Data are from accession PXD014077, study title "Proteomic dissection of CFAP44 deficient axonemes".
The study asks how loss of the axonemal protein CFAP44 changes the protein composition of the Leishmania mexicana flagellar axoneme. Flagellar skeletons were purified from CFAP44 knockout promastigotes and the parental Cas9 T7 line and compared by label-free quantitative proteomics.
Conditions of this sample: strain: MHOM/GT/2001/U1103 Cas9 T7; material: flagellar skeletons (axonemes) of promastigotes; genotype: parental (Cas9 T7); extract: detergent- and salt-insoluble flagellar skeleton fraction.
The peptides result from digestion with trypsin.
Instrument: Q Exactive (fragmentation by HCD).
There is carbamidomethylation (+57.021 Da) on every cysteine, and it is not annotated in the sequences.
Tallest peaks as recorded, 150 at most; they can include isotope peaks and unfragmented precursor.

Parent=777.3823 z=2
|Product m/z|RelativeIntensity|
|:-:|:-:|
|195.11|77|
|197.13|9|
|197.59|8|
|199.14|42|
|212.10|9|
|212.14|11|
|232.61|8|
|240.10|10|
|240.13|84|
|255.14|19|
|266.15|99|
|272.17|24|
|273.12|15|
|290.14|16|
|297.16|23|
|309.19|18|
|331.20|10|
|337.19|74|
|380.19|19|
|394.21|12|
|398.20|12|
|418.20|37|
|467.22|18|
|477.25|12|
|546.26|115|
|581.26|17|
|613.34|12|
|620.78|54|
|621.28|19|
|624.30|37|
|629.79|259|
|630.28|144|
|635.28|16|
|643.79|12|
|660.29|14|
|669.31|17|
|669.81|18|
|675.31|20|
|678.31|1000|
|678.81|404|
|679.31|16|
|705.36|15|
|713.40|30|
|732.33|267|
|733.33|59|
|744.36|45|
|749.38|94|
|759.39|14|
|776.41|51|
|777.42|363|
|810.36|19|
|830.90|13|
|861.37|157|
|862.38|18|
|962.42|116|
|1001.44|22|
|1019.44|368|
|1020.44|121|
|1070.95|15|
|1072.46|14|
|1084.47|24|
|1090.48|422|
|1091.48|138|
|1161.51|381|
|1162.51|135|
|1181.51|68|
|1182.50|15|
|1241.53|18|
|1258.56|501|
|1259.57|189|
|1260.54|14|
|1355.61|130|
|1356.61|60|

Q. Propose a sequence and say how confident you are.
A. VVPPAAGTEGEQQDR
How sure: 99%
Alternative assignments: -

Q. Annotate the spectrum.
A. int. PP 195.11 | int. VP 197.13 | b2 199.14 | int. PAA 240.13 | int. PPA 266.15 | y2-NH3 273.12 | y2 290.14 | int. PAAG 297.16 | int. PPAA 337.19 | int. PPAAG 394.21 | y3 418.20 | y4 546.26 | y11++ 581.26 | y12-H2O++ 620.78 | y12-H2O++ 13C 621.28 | y12++ 629.79 | y12++ 13C 630.28 | y13-H2O++ 669.31 | y13-H2O++ 13C 669.81 | y5 675.31 | y13++ 678.31 | y13++ 13C 678.81 | y13++ 13C2 679.31 | y6 732.33 | y6 13C 733.33 | y7 861.37 | y7 13C 862.38 | y8 962.42 | y9-H2O 1001.44 | y9 1019.44 | y9 13C 1020.44 | y10-H2O 1072.46 | y10 1090.48 | y10 13C 1091.48 | y11 1161.51 | y11 13C 1162.51 | y12-NH3 1241.53 | y12 1258.56 | y12 13C 1259.57 | y13 1355.61 | y13 13C 1356.61